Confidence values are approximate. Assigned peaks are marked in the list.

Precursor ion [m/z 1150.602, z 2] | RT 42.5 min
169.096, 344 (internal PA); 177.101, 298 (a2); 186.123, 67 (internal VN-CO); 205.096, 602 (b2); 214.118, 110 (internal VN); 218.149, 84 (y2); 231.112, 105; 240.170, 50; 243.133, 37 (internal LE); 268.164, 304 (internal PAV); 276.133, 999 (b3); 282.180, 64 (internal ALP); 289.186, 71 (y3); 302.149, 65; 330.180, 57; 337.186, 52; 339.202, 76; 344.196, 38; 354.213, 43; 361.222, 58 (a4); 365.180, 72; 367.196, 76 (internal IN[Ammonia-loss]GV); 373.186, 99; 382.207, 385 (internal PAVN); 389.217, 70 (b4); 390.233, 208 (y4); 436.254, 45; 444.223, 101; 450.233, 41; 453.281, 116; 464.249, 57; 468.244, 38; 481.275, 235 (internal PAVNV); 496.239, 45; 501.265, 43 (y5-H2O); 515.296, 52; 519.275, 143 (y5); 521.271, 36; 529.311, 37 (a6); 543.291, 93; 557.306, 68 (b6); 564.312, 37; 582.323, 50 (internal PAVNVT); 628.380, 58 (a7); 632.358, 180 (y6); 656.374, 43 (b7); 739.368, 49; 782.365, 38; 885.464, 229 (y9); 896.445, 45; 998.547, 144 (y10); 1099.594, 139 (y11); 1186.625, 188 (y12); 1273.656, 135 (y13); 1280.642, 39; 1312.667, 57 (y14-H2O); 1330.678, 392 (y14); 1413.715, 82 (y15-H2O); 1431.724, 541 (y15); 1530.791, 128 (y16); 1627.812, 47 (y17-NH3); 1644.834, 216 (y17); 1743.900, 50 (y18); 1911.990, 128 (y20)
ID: GFALPAVNVTGSSTIN[Ammonia-loss]GVLETAAK
Probability: 0.70

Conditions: Sample: Flavobacterium johnsoniae UW101. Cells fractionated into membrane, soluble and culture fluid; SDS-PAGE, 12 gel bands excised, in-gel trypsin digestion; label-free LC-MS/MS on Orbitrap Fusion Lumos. The sample: strain: UW101; material: soluble fraction; extract: SDS-PAGE gel bands, trypsin digest. Protease: trypsin. Acquisition instrument: Orbitrap Fusion Lumos.